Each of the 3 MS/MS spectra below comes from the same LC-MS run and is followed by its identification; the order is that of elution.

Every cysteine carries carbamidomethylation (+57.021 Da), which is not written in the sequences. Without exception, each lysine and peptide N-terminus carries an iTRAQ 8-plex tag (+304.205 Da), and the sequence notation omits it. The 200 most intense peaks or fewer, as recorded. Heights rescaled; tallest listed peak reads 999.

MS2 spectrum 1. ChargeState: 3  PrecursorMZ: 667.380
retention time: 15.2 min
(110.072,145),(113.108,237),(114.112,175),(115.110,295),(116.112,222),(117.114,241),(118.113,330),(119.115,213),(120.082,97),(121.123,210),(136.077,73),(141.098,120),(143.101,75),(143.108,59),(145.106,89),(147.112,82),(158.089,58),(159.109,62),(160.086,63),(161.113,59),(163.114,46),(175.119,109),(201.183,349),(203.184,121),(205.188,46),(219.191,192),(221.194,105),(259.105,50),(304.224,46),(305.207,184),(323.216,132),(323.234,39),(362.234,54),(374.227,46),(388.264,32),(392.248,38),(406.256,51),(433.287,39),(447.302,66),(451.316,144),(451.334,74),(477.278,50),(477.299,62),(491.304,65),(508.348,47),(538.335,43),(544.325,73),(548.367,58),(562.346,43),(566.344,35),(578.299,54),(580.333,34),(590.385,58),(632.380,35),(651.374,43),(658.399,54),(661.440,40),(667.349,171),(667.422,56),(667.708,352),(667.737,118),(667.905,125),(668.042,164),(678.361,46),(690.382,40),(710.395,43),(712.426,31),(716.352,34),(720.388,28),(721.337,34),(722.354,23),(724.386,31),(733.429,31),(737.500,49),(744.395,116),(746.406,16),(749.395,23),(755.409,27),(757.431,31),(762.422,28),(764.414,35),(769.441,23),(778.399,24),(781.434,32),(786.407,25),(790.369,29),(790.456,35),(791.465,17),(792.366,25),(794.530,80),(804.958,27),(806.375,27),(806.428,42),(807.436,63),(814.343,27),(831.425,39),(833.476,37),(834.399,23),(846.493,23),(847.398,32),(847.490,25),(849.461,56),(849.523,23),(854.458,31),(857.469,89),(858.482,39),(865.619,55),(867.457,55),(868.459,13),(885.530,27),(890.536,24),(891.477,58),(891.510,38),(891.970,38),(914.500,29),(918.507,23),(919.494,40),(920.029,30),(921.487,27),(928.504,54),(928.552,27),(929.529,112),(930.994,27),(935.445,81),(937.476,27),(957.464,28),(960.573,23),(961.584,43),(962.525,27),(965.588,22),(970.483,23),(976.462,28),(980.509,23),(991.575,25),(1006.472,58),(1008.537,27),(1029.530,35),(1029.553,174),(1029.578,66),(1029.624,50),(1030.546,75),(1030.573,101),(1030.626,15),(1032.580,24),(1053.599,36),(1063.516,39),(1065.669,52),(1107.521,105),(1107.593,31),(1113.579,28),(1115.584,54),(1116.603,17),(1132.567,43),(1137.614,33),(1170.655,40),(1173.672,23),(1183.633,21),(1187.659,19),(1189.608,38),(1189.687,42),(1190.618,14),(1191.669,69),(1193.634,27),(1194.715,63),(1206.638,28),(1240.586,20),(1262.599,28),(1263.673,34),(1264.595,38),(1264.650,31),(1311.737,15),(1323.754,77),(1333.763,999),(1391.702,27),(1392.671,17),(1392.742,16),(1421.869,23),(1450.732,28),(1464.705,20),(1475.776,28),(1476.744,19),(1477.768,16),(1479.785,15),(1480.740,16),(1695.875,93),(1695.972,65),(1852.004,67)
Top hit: KGVTAEEVNAAFR
Confidence: 90%
Other possibilities: n/a
Assignments:
- 118.11: tag reporter
- 115.11: tag reporter
- 117.11: tag reporter
- 113.11: tag reporter
- 116.11: tag reporter
- 119.12: tag reporter
- 121.12: tag reporter
- 305.21: intact tag
- 114.11: tag reporter
- 175.12: y1
- 1107.52: y10
- 935.45: y8
- 794.53: b2
- 1323.75: b7
- 447.30: b3++
- 1194.72: b6
- 158.09: y1-NH3
- 1006.47: y9
- 865.62: a3
- 578.30: y5
- 1065.67: b5
- 737.50: b1
- 806.43: y7
- 1189.61: y11-NH3
- 1190.62: y11-NH3 M+1

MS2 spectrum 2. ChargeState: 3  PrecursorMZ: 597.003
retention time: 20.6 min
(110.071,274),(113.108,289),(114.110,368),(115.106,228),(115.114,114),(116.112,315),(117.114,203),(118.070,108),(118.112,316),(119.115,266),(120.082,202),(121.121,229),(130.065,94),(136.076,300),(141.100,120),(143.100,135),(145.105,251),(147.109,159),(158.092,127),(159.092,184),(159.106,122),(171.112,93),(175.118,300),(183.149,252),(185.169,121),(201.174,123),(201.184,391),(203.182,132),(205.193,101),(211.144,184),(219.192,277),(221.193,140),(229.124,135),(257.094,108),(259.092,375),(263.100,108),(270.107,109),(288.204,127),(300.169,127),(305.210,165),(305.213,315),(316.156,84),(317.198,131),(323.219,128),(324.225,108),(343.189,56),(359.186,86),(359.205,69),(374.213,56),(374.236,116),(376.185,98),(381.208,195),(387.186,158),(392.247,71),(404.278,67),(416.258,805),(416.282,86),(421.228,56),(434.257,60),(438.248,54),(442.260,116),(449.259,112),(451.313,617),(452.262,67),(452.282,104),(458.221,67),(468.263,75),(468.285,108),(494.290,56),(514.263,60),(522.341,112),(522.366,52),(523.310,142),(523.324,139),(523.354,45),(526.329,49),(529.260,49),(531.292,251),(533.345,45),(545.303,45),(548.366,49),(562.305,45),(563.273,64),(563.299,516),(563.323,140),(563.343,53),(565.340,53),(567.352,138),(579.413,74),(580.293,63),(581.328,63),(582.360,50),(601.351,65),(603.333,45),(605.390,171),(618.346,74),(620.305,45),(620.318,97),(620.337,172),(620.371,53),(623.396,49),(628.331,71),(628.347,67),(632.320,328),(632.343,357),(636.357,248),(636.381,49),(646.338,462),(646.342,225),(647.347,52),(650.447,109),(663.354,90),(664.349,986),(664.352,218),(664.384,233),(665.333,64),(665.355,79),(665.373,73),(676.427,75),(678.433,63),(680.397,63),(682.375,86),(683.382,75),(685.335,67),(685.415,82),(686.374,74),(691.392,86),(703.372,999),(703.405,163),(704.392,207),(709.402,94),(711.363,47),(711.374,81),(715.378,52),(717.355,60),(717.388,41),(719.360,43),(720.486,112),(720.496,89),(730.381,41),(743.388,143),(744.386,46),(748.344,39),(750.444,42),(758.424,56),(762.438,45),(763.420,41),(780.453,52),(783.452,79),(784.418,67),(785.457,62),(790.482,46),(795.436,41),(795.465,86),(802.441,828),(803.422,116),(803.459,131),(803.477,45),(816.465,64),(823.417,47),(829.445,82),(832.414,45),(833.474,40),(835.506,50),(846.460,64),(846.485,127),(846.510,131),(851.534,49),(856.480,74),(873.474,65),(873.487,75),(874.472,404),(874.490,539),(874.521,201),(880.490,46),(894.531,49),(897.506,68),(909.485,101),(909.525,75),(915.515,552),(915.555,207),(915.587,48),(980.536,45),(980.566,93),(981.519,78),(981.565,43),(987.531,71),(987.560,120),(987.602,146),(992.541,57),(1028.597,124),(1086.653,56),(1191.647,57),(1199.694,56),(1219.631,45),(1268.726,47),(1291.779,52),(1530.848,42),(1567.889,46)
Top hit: SGNTPILVATDVAAR
Confidence: 99%
Other possibilities: n/a
Assignments:
- 703.37: y7
- 802.44: y8
- 416.26: y4
- 915.52: y9
- 874.49: b6
- 563.30: b3
- 114.11: tag reporter
- 632.34: y6
- 118.11: tag reporter
- 116.11: tag reporter
- 175.12: y1
- 113.11: tag reporter
- 119.12: tag reporter
- 531.29: y5
- 636.36: a4
- 121.12: tag reporter
- 115.11: tag reporter
- 646.34: b4-H2O
- 664.35: b4
- 117.11: tag reporter
- 305.21: intact tag
- 387.19: int. VATD
- 743.39: b5-H2O
- 563.32: y11++
- 229.12: y2-NH3
- 317.20: y3
- 158.09: y1-NH3
- 300.17: y3-NH3
- 1028.60: y10
- 987.56: b7
- 115.11: tag reporter
- 449.26: b2
- 324.23: int. PIL
- 665.36: b4 M+1
- 856.48: b6-H2O
- 392.25: b1
- 897.51: y9-H2O
- 784.42: y8-H2O
- 514.26: y5-NH3
- 343.19: y7-H2O++
- 1086.65: b8
- 647.35: b4-H2O M+1
- 744.39: b5-H2O M+1
- 545.30: b3-H2O

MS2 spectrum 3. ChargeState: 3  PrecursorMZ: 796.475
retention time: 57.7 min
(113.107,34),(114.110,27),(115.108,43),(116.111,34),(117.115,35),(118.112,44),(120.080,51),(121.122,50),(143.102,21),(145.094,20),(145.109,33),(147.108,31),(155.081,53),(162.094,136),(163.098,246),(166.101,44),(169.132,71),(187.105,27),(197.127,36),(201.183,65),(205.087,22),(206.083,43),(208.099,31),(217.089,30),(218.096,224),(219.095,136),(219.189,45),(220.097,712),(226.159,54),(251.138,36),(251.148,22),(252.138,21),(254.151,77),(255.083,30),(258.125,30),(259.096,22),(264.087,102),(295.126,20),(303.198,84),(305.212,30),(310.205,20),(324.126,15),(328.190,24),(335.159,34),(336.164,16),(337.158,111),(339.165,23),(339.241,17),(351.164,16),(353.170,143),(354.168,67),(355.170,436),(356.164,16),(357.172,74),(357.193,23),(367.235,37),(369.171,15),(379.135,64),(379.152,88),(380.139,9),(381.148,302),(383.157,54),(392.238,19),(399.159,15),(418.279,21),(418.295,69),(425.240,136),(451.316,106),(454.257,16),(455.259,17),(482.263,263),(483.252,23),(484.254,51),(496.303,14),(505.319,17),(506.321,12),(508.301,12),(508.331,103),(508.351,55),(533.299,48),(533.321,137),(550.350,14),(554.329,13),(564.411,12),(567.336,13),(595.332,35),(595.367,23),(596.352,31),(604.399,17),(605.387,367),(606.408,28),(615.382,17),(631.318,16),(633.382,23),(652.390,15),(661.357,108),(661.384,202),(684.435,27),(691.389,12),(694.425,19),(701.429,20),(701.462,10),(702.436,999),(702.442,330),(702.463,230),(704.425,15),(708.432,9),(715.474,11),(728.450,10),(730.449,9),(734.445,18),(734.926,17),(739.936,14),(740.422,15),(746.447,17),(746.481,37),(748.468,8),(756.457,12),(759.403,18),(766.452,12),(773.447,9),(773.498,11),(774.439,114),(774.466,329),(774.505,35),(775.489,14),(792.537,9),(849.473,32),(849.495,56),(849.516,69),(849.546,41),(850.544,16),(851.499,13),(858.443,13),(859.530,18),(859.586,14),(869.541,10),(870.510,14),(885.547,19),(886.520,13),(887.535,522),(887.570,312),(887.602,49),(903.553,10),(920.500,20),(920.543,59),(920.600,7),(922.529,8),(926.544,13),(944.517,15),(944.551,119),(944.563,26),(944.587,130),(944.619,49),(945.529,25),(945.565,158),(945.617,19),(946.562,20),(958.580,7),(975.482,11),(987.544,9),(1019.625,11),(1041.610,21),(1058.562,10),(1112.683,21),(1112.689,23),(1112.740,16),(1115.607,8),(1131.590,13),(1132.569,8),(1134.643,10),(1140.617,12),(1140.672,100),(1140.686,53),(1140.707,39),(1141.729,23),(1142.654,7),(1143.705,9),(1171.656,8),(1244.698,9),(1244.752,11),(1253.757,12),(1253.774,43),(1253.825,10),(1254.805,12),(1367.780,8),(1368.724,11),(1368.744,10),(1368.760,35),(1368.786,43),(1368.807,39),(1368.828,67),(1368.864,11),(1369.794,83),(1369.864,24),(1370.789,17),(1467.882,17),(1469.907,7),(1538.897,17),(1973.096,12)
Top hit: IDQIIGPVLDVAFPPGK
Confidence: 99%
Other possibilities: n/a
Assignments:
- 887.54: b5
- 605.39: y3
- 702.44: y4
- 774.47: b4
- 661.38: b3
- 533.32: b2
- 425.24: int. PVLD
- 451.32: y1
- 508.33: y2
- 303.20: y3++
- 254.15: int. GPV
- 357.17: int. DQI
- 849.52: y5
- 418.30: b1
- 920.54: y6
- 226.16: y1++
- 1140.69: b8
- 121.12: tag reporter
- 118.11: tag reporter
- 115.11: tag reporter
- 1253.77: b9
- 1368.81: b10
- 367.24: int. IGPV
- 117.12: tag reporter
- 113.11: tag reporter
- 116.11: tag reporter
- 305.21: intact tag
- 114.11: tag reporter
- 684.44: y4-H2O
- 944.56: b6
- 633.38: a3
- 1112.69: a8
- 1041.61: b7
- 505.32: a2
- 1538.90: b12
- 1467.88: b11
- 870.51: b5-NH3
- 926.54: b6-H2O
- 506.32: a2 M+1
- 756.46: b4-H2O
- 1019.63: y7
- 869.54: b5-H2O
- 1134.64: y8

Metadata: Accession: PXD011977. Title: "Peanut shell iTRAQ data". Sample: Arachis hypogaea. Experimental condition: run type: fraction series; material: shell; extract: high-pH reversed-phase peptide fraction; itraq channels: mixed treatment conditions. Proteolytic enzyme: trypsin. The peptides were measured on TripleTOF 5600.